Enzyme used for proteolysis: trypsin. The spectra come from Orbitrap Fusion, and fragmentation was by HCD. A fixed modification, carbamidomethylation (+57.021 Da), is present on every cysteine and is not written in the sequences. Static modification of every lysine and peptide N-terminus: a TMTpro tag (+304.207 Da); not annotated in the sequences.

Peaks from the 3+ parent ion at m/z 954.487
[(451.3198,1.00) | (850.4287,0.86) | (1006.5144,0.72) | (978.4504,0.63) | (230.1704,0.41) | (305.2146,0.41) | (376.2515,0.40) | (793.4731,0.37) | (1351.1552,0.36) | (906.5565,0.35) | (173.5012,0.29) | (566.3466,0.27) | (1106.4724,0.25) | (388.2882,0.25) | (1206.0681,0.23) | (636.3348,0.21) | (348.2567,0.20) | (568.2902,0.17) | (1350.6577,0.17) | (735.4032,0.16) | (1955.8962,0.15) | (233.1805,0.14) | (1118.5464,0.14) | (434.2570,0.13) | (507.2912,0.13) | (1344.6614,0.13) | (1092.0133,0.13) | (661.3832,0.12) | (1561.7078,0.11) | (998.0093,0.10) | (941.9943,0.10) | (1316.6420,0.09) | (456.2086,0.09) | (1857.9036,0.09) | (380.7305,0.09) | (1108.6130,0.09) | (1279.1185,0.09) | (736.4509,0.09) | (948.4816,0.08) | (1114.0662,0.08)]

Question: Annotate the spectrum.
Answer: 451.3198 y1 +K | 566.3466 y2 +D | 736.4509 y4 +GL | 793.4731 y5 +G | 906.5565 y6 +I | 1108.6130 y8 +SD | 941.9943 y14^2 | 1006.5144 y15^2 +E | 376.2515 b1 +A | 507.2912 b2 +M | 636.3348 b3 +E | 735.4032 b4 +V | 850.4287 b5 +D | 568.2902 b7^2 +ER | 1955.8962 b14 | 978.4504 b14^2 | 1092.0133 b17^2 +IGG | 1206.0681 b19^2 +LD | 998.0093 y15-17^2 | 1118.5464 b7-17 | 1316.6420 b9-17 | 348.2567 a1 | 948.4816 prec-18^3 | 456.2086 internal PTEQ | 305.2146 cleaved tag

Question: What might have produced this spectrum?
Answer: AMEVDERPTEQYSDIGGLDK [very strong]

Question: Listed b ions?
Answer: b1, b2, b3, b4, b5, b7, b14, b17 and b19.